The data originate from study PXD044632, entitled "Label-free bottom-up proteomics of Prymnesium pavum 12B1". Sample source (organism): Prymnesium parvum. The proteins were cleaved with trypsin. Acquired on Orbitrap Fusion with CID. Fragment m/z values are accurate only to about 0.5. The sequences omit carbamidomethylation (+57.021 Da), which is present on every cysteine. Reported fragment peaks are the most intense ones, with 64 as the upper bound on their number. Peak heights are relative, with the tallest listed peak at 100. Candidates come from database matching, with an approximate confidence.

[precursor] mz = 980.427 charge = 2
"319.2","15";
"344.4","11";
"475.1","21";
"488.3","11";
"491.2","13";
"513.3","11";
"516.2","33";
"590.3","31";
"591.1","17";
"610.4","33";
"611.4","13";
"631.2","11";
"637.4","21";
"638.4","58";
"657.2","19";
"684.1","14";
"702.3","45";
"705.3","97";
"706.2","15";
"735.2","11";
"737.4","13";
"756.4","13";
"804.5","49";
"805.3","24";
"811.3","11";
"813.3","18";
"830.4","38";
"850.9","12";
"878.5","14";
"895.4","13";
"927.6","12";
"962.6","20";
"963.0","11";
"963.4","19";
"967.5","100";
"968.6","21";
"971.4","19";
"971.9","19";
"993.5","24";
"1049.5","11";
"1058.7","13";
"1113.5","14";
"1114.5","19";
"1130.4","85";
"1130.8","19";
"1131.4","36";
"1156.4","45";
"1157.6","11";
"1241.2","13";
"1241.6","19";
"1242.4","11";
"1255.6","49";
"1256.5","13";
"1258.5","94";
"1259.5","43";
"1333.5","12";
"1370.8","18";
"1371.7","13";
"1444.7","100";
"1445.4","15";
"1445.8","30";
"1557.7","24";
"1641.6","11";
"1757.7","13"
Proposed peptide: AGGGCLWQYYVDDGVDGK
Match confidence: very strong
Runners-up: n/a
Modified residues: only the fixed ones; Calculated mass: 1958.8469 Da; Explained intensity: 64%; Bonds covered: 9 of 17; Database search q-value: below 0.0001; Taxon: Prymnesium parvum; Neutral mass: 1958.839 Da
What each peak is:
  967.5 y9
  1444.7 y12
  705.3 y7
  1258.5 y11
  1130.4 y10
  1255.6 b11
  804.5 y8
  1156.4 b10
  702.3 b7
  1259.5 y11 M+1
  830.4 b8
  516.2 b6
  590.3 y6
  1557.7 y13
  805.3 y8 M+1
  993.5 b9
  968.6 y9 M+1
  971.4 p-H2O(2+)
  1241.6 y11-NH3
  813.3 b8-NH3
  319.2 y3
  706.2 y7 M+1
  1113.5 y10-NH3
  1757.7 y15-NH3
  1256.5 b11 M+1
  1157.6 b10 M+1
  1641.6 b15
  488.3 a6
  1242.4 y11-NH3 M+1